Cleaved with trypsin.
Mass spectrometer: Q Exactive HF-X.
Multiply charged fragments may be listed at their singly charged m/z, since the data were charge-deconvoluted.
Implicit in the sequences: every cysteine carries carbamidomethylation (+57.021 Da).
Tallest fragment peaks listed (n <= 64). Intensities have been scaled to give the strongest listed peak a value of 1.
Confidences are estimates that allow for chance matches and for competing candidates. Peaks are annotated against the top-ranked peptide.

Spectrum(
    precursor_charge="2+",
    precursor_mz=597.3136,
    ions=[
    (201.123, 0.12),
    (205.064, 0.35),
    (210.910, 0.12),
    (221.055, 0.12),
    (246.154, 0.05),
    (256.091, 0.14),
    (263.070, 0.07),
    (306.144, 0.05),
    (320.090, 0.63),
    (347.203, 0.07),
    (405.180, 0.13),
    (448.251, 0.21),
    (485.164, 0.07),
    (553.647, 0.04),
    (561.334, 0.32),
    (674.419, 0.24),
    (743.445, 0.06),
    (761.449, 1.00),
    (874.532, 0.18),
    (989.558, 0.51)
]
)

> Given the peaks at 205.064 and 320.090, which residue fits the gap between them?
For a gap of 115.026, the match is aspartate (D), with residue mass 115.027.

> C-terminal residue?
Arginine, written R.

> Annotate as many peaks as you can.
246.15 -> y2 +AR, 347.20 -> y3 +T, 448.25 -> y4 +T, 561.33 -> y5 +I, 674.42 -> y6 +I, 761.45 -> y7 +S, 874.53 -> y8 +I, 989.56 -> y9 +D, 205.06 -> b2 +GM[Oxidation], 320.09 -> b3 +D, 743.45 -> y7-H2O, 256.09 -> b3-CH4SO, 201.12 -> internal-IS, 263.07 -> internal-M[Oxidation]D

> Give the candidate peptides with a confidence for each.
GM[Oxidation]DISIITTAR
Conf.: 0.99

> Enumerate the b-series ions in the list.
b2 and b3.

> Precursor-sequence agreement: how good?
The calculated m/z equals 597.3134; accordingly, the error equals +0.4 ppm.

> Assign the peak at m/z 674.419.
The ion y6 accounts for m/z 674.419: the last 6 residues (IITTAR), charge 1+.

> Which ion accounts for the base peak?
m/z 761.449 is identified as y7, representing the last 7 residues (SIITTAR), charge 1+.